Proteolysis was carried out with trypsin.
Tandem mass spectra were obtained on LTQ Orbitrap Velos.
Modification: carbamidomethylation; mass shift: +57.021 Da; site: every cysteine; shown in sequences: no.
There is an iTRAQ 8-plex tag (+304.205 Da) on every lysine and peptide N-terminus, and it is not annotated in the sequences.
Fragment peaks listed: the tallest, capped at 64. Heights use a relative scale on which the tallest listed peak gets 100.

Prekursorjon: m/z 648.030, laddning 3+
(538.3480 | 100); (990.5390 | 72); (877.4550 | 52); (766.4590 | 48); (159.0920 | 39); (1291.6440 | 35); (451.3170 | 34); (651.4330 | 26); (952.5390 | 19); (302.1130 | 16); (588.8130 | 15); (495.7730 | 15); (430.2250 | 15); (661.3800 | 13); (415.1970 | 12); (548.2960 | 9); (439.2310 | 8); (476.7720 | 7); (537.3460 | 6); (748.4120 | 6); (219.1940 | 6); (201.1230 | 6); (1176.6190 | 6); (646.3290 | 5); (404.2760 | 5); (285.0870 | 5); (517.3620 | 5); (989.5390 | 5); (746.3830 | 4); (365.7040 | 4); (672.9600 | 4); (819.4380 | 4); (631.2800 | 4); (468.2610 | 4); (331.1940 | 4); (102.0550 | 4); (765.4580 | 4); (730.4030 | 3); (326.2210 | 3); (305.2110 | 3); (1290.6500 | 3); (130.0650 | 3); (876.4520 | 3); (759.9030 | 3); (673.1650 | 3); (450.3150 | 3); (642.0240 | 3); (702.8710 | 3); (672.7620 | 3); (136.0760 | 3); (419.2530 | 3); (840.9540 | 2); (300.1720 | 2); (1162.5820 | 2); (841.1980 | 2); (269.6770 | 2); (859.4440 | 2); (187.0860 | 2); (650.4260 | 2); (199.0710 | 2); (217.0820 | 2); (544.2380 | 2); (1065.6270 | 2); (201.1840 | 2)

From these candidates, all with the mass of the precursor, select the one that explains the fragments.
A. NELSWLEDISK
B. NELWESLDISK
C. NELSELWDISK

C, that is, NELSELWDISK. Totals of matched b and y ions: 12 for A, 11 for B and 17 for C.

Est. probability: 99%
Peaks accounted for:
451.3170  y(1) +K
538.3480  y(2) +S
269.6770  y(2)^2+
651.4330  y(3) +I
326.2210  y(3)^2+
766.4590  y(4) +D
952.5390  y(5) +W
476.7720  y(5)^2+
1065.6270  y(6) +L
419.2530  b(1) +N
548.2960  b(2) +E
661.3800  b(3) +L
748.4120  b(4) +S
877.4550  b(5) +E
990.5390  b(6) +L
1176.6190  b(7) +W
1291.6440  b(8) +D
468.2610  y(5)-NH3^2+
730.4030  b(4)-H2O
859.4440  b(5)-H2O
642.0240  p-H2O^3+
199.0710  SE-H2O internal
201.1230  LS internal
217.0820  SE internal
300.1720  LW internal
302.1130  WD internal
415.1970  LWD internal
544.2380  ELWD internal
102.0550  immonium E
159.0920  immonium W
305.2110  tag ion